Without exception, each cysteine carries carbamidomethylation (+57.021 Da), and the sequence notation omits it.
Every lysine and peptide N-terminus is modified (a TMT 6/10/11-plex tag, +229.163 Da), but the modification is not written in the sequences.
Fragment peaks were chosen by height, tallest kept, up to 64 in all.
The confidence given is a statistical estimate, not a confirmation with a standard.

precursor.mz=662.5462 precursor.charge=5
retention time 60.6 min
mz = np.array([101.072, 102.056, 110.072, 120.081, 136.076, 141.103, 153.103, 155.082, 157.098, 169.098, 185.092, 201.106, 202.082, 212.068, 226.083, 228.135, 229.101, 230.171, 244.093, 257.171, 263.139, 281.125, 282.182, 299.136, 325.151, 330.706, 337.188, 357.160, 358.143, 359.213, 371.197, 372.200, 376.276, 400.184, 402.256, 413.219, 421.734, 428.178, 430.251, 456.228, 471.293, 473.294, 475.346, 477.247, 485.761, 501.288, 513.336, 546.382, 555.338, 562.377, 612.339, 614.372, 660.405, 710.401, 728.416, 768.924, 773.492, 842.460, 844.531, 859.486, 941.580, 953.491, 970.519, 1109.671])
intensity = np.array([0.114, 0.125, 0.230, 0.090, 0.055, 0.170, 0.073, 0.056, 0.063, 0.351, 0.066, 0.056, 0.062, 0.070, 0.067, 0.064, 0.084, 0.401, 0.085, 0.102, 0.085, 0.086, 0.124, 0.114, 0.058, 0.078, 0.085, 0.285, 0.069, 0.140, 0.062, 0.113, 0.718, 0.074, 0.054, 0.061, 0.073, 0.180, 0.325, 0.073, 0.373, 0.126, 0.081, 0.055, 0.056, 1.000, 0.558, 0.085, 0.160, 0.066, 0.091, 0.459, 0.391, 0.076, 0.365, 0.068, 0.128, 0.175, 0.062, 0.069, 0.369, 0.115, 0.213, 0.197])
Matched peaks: 501.288 (b3) | 376.276 (y1) | 513.336 (y2) | 614.372 (b4) | 230.171 (cleaved tag) | 660.405 (y3) | 471.293 (y6++) | 941.580 (y6) | 728.416 (b5) | 169.098 (internal PA) | 430.251 (b2) | 357.160 (internal QPM) | 110.072 (imm. H) | 970.519 (b7) | 1109.671 (y8) | 428.178 (internal EPSN) | 842.460 (b6) | 141.103 (internal PA-CO) | 555.338 (y8++) | 359.213 (b1) | 773.492 (y4) | 473.294 (a3) | 102.056 (imm. E) | 282.182 (y5+++) | 953.491 (b7-NH3) | 299.136 (internal PSN) | 101.072 (imm. Q) | 257.171 (y2++) | 120.081 (imm. F) | 281.125 (internal PSN-H2O) | 244.093 (internal NE) | 337.188 (internal PAPA) | 229.101 (internal PM) | 330.706 (y3++) | 710.401 (b5-H2O) | 456.228 (internal PMQV) | 768.924 (y12++) | 226.083 (internal NE-H2O) | 185.092 (internal PS) | 228.135 (internal LN) | 157.098 (internal PS-CO) | 202.082 (internal SN) | 844.531 (y5) | 201.106 (internal PM-CO) | 402.256 (a2)
Hits:
1. EAALNNQPMQVM(ox)AEPSNEPAPALFHK | 50%
2. EAALNNQPM(ox)QVMAEPSNEPAPALFHK | 45%
The fragments leave the site open.
Protein: Histone-lysine N-methyltransferase Smyd1 (Smyd1, P97443)
Protein's organism: Mus musculus
Neutral mass: 3307.695 Da

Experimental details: organism=Mus musculus. Sample details: material: skeletal muscle. The proteins had been digested by trypsin. Measured on Q Exactive HF.